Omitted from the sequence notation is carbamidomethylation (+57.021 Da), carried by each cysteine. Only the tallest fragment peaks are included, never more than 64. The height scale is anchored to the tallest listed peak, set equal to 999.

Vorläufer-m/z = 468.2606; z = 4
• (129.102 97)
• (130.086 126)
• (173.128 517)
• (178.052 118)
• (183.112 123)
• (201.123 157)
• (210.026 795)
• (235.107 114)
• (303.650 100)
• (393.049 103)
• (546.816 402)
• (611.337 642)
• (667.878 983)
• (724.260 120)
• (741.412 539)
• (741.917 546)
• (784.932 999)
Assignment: VTTSFIEERPHLLTAR
Conf.: 90%
Mods: none; Intensity explained: 77%; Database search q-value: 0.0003; Protein: Pyruvate carboxylase (RAM_08940, A0A9R0NT92); Position in protein: 440-455; Precursor neutral mass: 1869.013 Da
Peak labels:
  546.816 y9^2+
  611.337 y10^2+
  667.878 y11^2+
  741.412 y12^2+
  784.932 y13^2+
  201.123 b2
  183.112 b2-H2O
  173.128 a2
  235.107 int SF
  741.917 y12^2+ 13C

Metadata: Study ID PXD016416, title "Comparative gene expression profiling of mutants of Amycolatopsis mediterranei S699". In terms of species, the sample is from Amycolatopsis mediterranei S699. Cells lysed in SDS/DTT buffer with heat-freeze cycles and bead beating, acetone/TCA precipitation, trypsin digestion (in-solution or in-gel), nanoLC C18 reversed-phase with data-dependent MS/MS on an Orbitrap. Conditions of this sample: material: cells. Proteolysis was carried out with trypsin. Instrument | Q Exactive.